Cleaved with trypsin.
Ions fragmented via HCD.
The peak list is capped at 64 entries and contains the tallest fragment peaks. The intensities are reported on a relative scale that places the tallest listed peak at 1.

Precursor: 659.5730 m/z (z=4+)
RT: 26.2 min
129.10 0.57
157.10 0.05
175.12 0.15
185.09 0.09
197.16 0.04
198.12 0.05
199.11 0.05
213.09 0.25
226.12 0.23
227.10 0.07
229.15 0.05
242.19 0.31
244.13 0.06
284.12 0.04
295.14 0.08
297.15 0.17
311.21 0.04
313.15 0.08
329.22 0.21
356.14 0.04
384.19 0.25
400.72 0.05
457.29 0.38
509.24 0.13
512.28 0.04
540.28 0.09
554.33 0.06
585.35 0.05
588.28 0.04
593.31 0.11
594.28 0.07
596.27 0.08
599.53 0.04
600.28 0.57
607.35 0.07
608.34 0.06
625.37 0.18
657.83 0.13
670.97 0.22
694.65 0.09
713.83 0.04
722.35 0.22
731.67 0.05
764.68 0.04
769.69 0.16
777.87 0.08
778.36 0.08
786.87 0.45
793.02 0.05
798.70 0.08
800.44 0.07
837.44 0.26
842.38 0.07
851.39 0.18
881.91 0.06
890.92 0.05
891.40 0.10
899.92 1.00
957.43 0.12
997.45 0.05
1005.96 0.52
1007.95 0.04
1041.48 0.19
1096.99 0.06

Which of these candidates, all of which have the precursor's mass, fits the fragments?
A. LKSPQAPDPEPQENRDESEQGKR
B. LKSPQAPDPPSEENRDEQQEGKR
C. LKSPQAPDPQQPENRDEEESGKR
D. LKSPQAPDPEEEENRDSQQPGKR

Result: D, LKSPQAPDPEEEENRDSQQPGKR. Matched b and y ions by option: 18 for A, 17 for B, 17 for C and 26 for D.

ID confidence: very high
What each peak is:
157.10  int. SP-28
175.12  y1
185.09  int. SP
198.12  int. PQ-28
199.11  int. PE-28
213.09  int. PD
226.12  int. PQ
227.10  int. PE
229.15  y4^2+
242.19  b2
284.12  int. APD
295.14  int. SPQ-18
297.15  int. PQA
311.21  b3-18
313.15  int. SPQ
329.22  b3
356.14  int. PEE
384.19  int. SPQA
400.72  y7^2+
457.29  y4
509.24  int. PQAPD
554.33  b5
585.35  y5
588.28  b11-17^2+
593.31  y10^2+
600.28  y15^3+
607.35  b6-18
608.34  b6-17
625.37  b6
657.83  y11^2+
670.97  y17^3+
694.65  y18^3+
713.83  y12-17^2+
722.35  y12^2+
769.69  y20^3+
777.87  y13-18^2+
778.36  b21^3+
786.87  y13^2+
798.70  y21^3+
800.44  y7
837.44  b8
842.38  y14-18^2+
851.39  y14^2+
890.92  y15-18^2+
891.40  y15-17^2+
899.92  y15^2+
957.43  y16^2+
997.45  y17-17^2+
1005.96  y17^2+
1041.48  y18^2+
1096.99  y19-17^2+